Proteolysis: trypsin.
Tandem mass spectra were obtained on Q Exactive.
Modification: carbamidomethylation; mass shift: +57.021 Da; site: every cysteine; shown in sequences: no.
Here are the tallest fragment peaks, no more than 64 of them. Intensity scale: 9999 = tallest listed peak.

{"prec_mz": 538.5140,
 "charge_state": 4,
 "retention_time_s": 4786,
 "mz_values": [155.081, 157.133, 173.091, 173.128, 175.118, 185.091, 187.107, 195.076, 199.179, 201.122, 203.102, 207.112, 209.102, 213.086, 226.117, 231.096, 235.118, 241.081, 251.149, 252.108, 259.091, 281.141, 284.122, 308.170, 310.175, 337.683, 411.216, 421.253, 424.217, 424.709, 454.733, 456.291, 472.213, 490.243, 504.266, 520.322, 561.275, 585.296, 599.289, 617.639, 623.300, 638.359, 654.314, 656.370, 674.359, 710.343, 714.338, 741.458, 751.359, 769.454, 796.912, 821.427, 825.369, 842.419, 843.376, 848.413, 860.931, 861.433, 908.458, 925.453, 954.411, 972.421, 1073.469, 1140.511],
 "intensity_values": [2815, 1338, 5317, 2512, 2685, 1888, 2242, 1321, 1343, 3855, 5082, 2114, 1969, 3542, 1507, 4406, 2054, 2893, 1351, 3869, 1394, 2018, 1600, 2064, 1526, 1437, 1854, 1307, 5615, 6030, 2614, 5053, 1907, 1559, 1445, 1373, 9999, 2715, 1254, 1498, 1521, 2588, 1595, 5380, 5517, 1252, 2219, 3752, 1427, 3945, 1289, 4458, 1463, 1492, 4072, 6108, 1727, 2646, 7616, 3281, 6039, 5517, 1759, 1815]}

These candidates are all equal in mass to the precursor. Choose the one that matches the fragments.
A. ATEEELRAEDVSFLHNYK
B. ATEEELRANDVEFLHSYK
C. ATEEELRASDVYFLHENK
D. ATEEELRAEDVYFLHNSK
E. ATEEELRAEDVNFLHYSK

Option A. Matches among the b and y ions: 14 for A, 4 for B, 3 for C, 6 for D and 6 for E.

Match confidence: 0.99
Ions assigned: y4 (561.275) | y7 (908.458) | y3 (424.217) | y5 (674.359) | b2 (173.091) | y6 (821.427) | y15++ (925.453) | b2-H2O (155.081) | y14++ isotope (861.433) | y7++ (454.733) | y4++ (281.141) | int. RAED (472.213) | y6++ (411.216) | y14++ (860.931) | b3-H2O (284.122) | y2 (310.175) | y8++ (504.266) | y5++ (337.683)